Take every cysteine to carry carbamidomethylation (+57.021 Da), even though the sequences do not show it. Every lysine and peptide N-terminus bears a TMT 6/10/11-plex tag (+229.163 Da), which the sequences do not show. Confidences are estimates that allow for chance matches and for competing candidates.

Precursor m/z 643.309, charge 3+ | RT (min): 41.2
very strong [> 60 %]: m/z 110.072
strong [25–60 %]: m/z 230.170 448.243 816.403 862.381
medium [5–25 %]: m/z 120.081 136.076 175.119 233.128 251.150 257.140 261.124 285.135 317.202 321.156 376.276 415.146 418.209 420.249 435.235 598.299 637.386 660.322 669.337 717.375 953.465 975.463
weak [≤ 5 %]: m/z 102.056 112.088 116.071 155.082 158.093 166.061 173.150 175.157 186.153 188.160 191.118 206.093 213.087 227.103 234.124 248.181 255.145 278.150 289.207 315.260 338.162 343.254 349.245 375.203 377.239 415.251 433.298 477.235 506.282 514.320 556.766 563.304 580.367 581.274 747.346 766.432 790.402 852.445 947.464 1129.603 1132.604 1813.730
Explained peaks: 175.119 [y1 +R]; 435.235 [y3 +PY]; 598.299 [y4 +Y]; 669.337 [y5 +A]; 816.403 [y6 +F]; 953.465 [y7 +H]; 477.235 [y7^2+]; 317.202 [b1 +S]; 448.243 [b2 +M]; 660.322 [b4 +PD]; 862.381 [b6 +SD]; 975.463 [b7 +L]; 556.766 [b8^2+ +H]; 158.093 [y1-17]; 321.156 [y2-17]; 418.209 [y3-17]; 581.274 [y4-17]; 289.207 [a1]; 420.249 [a2]; 213.087 [int. PD]; 233.128 [int. YP-28]; 251.150 [int. LH]; 257.140 [int. HF-28]; 261.124 [int. YP]; 285.135 [int. HF]; 415.146 [int. PDSD]; 110.072 [imm. H]; 112.088 [imm. R-17]; 120.081 [imm. F]; 136.076 [imm. Y]; 230.170 [whole tag]
Assignment: SMPDSDLHFAYPYR (very strong, 99%)
Chemical formula: C85[13C]4H127N20[15N]O25S; Calculated mass: 1926.9137 Da; Protein: Insulin-like 3 (insl3, Q2P9V5); Protein positions: 50-63; Measured neutral mass: 1926.905 Da

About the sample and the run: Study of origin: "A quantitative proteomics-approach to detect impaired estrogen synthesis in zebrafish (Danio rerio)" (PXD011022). The sample derives from Danio rerio. Sample conditions: material: testis; time: 21 days exposure. Cleavage enzyme: trypsin. MS/MS acquired on Q Exactive.